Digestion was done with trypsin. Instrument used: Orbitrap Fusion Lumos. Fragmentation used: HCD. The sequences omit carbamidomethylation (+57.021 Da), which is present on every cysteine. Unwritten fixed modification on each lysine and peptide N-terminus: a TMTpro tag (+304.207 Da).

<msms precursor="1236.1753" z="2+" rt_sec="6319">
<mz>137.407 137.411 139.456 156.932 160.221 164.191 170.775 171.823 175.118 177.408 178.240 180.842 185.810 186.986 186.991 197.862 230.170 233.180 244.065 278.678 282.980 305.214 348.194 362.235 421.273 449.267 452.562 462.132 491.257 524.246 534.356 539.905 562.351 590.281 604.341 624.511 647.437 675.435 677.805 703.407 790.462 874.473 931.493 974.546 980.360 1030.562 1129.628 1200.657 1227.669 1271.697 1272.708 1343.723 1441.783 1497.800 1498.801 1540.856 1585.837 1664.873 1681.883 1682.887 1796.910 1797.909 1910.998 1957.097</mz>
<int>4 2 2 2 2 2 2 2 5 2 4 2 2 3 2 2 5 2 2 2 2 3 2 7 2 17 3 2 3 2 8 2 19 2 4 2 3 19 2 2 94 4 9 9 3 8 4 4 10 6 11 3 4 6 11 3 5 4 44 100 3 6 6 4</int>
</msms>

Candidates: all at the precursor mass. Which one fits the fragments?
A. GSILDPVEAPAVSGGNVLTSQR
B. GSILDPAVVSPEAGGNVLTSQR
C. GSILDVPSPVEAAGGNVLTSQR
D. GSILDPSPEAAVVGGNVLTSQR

Candidate D. The counts of b and y ions that match are 14 for A, 14 for B, 14 for C and 19 for D.

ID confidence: secure
Fragment matches:
m/z 175.118: y(1)
m/z 305.214: tag ion
m/z 362.235: b(1)
m/z 421.273: a(2)
m/z 449.267: b(2)
m/z 491.257: y(4)
m/z 534.356: a(3)
m/z 562.351: b(3)
m/z 604.341: y(5)
m/z 647.437: a(4)
m/z 675.435: b(4)
m/z 703.407: y(6)
m/z 790.462: b(5)
m/z 874.473: y(8)
m/z 931.493: y(9)
m/z 974.546: b(7)
m/z 1030.562: y(10)
m/z 1129.628: y(11)
m/z 1227.669: prec-NH3 2+
m/z 1441.783: b(12)
m/z 1497.800: y(15)
m/z 1540.856: b(13)
m/z 1681.883: y(17)
m/z 1796.910: y(18)
m/z 1797.909: y(18) iso1